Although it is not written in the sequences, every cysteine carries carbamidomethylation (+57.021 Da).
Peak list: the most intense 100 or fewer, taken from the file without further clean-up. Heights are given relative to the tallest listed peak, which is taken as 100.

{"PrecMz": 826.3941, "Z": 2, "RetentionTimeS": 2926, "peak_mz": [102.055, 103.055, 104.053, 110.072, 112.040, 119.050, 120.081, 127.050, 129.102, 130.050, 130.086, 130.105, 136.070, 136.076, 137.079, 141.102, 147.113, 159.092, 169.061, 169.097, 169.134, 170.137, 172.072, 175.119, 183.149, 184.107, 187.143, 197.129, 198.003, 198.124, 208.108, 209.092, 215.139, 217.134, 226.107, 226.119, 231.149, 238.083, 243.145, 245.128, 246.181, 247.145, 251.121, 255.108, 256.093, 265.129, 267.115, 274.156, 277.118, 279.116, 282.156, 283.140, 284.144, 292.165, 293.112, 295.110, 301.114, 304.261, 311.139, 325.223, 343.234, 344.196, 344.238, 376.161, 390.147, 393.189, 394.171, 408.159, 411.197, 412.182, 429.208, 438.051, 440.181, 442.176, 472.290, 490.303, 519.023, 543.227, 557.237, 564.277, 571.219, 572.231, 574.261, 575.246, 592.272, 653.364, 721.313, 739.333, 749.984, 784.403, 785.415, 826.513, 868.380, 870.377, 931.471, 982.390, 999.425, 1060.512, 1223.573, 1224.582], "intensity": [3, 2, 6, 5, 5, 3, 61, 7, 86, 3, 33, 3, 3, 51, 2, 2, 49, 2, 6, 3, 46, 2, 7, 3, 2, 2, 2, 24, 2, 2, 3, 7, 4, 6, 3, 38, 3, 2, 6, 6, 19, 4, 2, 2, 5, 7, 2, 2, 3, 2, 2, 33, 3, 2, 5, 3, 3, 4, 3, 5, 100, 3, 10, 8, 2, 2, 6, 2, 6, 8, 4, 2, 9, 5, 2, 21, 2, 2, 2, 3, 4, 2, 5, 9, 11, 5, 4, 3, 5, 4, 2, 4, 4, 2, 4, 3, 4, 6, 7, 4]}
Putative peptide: (ac)-SGNKYEFMYFPVK - almost certain, 99%
Chemical formula: C79H110N16O21S
Precursor error: -0.9 ppm
Share of listed intensity explained: 77%
Backbone bonds with an ion: 11 of 12
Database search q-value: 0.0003
Annotation: 102.055 (a_1); 104.053 (M immonium); 120.081 (F immonium); 129.102 (y_1-H2O); 130.050 (b_1); 130.086 (y_1-NH3); 130.105 (y_1-H2O isotope); 136.076 (Y immonium); 137.079 (Y immonium isotope); 147.113 (y_1); 169.061 (b_2-H2O); 169.134 (internal PV-CO); 170.137 (internal PV-CO isotope); 172.072 (internal GN); 197.129 (internal PV); 217.134 (internal FP-CO); 243.145 (internal NK); 245.128 (internal FP); 246.181 (y_2); 251.121 (internal FM-CO); 267.115 (internal MY-CO); 277.118 (internal EF); 279.116 (internal FM); 292.165 (internal KY); 293.112 (internal YE); 295.110 (internal MY); 301.114 (b_3); 311.139 (internal YF); 325.223 (y_3-H2O); 343.234 (y_3); 344.196 (internal FPV); 344.238 (y_3 isotope); 390.147 (internal EFM-H2O); 408.159 (internal EFM); 411.197 (b_4-H2O); 412.182 (b_4-NH3); 429.208 (b_4); 440.181 (internal YEF); 442.176 (internal FMY); 472.290 (y_4-H2O); 490.303 (y_4); 564.277 (a_5); 571.219 (internal YEFM); 574.261 (b_5-H2O); 575.246 (b_5-NH3); 592.272 (b_5); 653.364 (y_5); 721.313 (b_6); 784.403 (y_6); 868.380 (b_7); 931.471 (y_7); 982.390 (b_8-NH3); 999.425 (b_8); 1060.512 (y_8); 1223.573 (y_9); 1224.582 (y_9 isotope)

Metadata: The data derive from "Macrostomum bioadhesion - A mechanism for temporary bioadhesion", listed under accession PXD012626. Species sampled: Macrostomum lignano. The sample: strain: DV1. Digestion of the proteins employed trypsin. Spectra were recorded on Q Exactive using HCD fragmentation.